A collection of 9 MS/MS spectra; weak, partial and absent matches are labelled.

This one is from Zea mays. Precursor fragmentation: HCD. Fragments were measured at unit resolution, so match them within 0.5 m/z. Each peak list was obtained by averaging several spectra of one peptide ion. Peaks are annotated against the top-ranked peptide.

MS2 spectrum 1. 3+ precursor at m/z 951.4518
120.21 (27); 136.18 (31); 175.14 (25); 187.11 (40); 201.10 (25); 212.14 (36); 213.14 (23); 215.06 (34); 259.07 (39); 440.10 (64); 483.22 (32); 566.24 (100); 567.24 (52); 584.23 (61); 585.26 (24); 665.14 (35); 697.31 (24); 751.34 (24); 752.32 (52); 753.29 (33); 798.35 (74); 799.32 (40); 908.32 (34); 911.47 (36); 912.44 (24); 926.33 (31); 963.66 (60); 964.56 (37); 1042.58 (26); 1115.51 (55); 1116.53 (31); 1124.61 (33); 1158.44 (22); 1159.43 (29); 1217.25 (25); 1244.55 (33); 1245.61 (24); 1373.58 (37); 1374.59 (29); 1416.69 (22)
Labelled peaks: 175.14 (y1 +R), 483.22 (y4 +HNG), 584.23 (y5 +T), 697.31 (y6 +I), 798.35 (y7 +T), 911.47 (y8 +I), 1115.51 (y10 +GF), 1244.55 (y11 +E), 1373.58 (y12 +E), 963.66 (y17²⁺), 1124.61 (y20²⁺ +YGT), 1217.25 (y22²⁺ +GE), 926.33 (b9), 215.06 (y2-NH3), 908.32 (b9-H2O), 120.21 (Imm-F), 136.18 (Imm-Y), 585.26 (y5 M+1), 799.32 (y7 M+1), 912.44 (y8 M+1), 1116.53 (y10 M+1), 1245.61 (y11 M+1), 1374.59 (y12 M+1)
Shortlist:
1) LGTM(+15.99)GEYGTPN(+0.98)IDIEEGFITITHNGR - very high, 98%
Modified residues: oxidation on M4 and deamidation on N11
Calculated mass: 2851.3334 Da

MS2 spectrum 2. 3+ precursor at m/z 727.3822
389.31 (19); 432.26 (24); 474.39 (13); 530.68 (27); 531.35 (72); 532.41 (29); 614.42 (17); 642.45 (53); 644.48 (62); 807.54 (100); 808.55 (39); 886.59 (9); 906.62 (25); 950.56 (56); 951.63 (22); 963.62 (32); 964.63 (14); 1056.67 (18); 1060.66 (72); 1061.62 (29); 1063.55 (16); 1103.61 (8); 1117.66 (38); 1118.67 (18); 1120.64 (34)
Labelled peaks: 474.39 (y4), 531.35 (y5 +G), 644.48 (y6 +L), 807.54 (y7 +Y), 906.62 (y8 +V), 963.62 (y9 +G), 1060.66 (y10 +P), 530.68 (y10²⁺), 1117.66 (y11 +G), 432.26 (b3 +M(+15.99)FH), 642.45 (b5 +PL), 950.56 (b8 +PPN), 1063.55 (b9 +L), 1120.64 (b10 +G), 1103.61 (b10-NH3), 614.42 (a5), 808.55 (y7 M+1), 951.63 (b8 M+1), 964.63 (y9 M+1), 1061.62 (y10 M+1), 1118.67 (y11 M+1)
Shortlist:
1) M(+15.99)FHPLPPNLGPGVYLGAVER - very high, 99%
Modified residues: oxidation on M1
Calculated mass: 2179.1248 Da

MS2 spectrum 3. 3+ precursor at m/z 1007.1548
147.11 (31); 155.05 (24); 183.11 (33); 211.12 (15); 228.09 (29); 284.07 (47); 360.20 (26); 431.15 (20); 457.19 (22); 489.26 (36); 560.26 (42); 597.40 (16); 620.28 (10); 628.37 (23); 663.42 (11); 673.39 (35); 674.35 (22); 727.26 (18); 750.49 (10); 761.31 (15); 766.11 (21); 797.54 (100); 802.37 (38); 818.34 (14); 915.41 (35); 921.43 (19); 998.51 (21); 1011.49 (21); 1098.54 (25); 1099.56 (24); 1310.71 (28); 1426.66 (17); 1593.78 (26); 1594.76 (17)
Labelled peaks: 147.11 (y1 +K), 360.20 (y3 +NV), 489.26 (y4 +E), 560.26 (y5 +A), 673.39 (y6 +L), 802.37 (y7 +E), 1310.71 (y11), 1593.78 (y14 +PGE), 797.54 (y14²⁺), 761.31 (b7), 818.34 (b8 +G), 628.37 (b12²⁺), 1426.66 (b14 +GN), 228.09 (y2-H2O), 1011.49 (b10-NH3), 915.41 (b9 or y8), 1594.76 (y14 M+1)
Shortlist:
1) LM(+15.99)NGNNTGPINLGNPGEFTM(+15.99)LELAENVK - high, 90%
Modified residues: oxidation on M2 and oxidation on M20
Calculated mass: 3018.4427 Da

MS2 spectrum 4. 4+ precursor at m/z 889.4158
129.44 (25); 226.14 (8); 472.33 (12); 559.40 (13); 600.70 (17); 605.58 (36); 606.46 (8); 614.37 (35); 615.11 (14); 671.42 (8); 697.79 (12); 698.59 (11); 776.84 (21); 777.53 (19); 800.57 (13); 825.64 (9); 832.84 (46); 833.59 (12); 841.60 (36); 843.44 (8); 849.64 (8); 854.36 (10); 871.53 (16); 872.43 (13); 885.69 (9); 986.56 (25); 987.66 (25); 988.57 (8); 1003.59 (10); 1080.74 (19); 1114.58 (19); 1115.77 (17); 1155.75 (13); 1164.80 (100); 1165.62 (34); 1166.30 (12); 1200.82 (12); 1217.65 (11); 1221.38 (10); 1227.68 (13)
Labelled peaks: 559.40 (y5), 1217.65 (y11), 1080.74 (y20²⁺), 1164.80 (y22²⁺ +PA), 776.84 (y22³⁺), 1221.38 (y23²⁺ +L), 472.33 (b4), 671.42 (b6 +AQ), 800.57 (b7 +E), 871.53 (b8 +A), 986.56 (b9 +D), 1114.58 (b10 +K), 1227.68 (b11 +L), 614.37 (b11²⁺), 1155.75 (y22-H2O²⁺), 605.58 (b11-H2O²⁺), 843.44 (a8)
Shortlist:
1) RAEDAQEADKLPAGESDQASMHSQQEADVTALR - high, 90%
Modified residues: none
Calculated mass: 3553.6339 Da

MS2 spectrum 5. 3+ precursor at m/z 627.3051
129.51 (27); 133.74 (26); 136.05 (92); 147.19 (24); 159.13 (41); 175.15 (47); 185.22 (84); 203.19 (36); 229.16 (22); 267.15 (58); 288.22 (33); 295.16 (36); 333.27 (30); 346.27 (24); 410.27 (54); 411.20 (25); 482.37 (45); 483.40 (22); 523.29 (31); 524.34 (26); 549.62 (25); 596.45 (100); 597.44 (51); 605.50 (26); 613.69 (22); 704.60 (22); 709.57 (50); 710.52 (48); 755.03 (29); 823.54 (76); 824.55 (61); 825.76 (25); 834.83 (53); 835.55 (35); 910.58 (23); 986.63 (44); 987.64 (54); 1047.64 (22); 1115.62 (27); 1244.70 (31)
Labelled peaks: 175.15 (y1 +R), 288.22 (y2 +I), 482.37 (y4 +GH), 597.44 (y5 +N(+0.98)), 710.52 (y6 +L), 987.64 (y8 +YN), 1115.62 (y9 +Q), 1244.70 (y10 +E), 295.16 (b2 +M(+15.99)F), 410.27 (b3 +D), 523.29 (b4 +L), 267.15 (a2), 136.05 (Imm-Y)
Shortlist:
1) M(+15.99)FDLIEQYNLN(+0.98)GHIR - moderate, 75%
2) M(+15.99)FDLIEQYN(+0.98)LNGHIR - very low, 10%
3) M(+15.99)FDLIEQ(+0.98)YNLNGHIR - very low, 10%

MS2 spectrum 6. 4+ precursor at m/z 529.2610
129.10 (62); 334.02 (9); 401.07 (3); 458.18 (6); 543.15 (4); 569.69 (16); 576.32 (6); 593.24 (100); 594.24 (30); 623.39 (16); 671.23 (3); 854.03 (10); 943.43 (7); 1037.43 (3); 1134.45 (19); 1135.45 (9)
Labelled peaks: 593.24 (y5), 1037.43 (y10), 854.03 (y16²⁺), 569.69 (y16³⁺), 576.32 (y5-NH3), 623.39 (y12-H2O²⁺), 1134.45 (y11 or b10), 594.24 (y5 M+1)
Shortlist:
1) LYMDSLKEPGDSGKPYSAR - high, 90%
Modified residues: none
Calculated mass: 2113.0150 Da

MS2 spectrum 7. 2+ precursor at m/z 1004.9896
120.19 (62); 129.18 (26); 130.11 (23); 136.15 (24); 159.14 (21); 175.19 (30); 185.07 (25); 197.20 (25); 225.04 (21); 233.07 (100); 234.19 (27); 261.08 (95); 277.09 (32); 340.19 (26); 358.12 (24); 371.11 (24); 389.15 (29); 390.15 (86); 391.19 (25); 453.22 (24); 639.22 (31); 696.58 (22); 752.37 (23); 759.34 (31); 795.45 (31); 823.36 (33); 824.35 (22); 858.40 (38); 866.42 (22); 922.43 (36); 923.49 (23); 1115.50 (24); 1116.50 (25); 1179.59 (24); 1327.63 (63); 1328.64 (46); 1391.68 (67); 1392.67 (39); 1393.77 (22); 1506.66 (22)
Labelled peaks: 175.19 (y1 +R), 453.22 (y3 +M(+15.99)M), 639.22 (y5 +AD), 752.37 (y6 +L), 823.36 (y7 +A), 922.43 (y8 +V), 1179.59 (y11 +GTV), 1391.68 (y13 +PD), 696.58 (y13²⁺), 1506.66 (y14 +D), 261.08 (b2 +LF), 390.15 (b3 +E), 233.07 (a2), 120.19 (Imm-F), 391.19 (b3 M+1), 824.35 (y7 M+1), 923.49 (y8 M+1), 1392.67 (y13 M+1)
Shortlist:
1) LFEIDPDGTVVALADM(+15.99)MR - low, 50%
2) LFEIDPDGTVVALADMM(+15.99)R - low, 45%

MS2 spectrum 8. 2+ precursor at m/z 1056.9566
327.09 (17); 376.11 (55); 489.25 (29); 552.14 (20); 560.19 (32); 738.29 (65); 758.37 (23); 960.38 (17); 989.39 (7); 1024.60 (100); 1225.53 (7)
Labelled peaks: 376.11 (y3 +NDK), 489.25 (y4 +I), 560.19 (y5 +A), 1024.60 (y9), 327.09 (b4), 552.14 (b7-H2O)
Shortlist:
1) PAGTGADGM(+15.99)DTVTTM(+15.99)DAINDK - high, 90%
Modified residues: oxidation on M9 and oxidation on M15
Calculated mass: 2111.8987 Da

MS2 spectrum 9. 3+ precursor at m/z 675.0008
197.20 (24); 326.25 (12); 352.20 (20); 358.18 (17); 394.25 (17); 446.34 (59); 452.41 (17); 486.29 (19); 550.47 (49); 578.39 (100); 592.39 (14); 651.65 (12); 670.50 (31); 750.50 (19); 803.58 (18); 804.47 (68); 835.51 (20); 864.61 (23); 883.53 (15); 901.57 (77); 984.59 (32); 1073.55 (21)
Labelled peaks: 446.34 (y4), 804.47 (y8), 901.57 (y9 +P), 1073.55 (y11 +N(+0.98)G), 578.39 (b5), 358.18 (y3-NH3), 883.53 (y9-H2O), 835.51 (a7)
Shortlist:
1) LLDHVVWSN(+0.98)GPETGAAAER - high, 90%
Modified residues: deamidation on N9
Calculated mass: 2021.9807 Da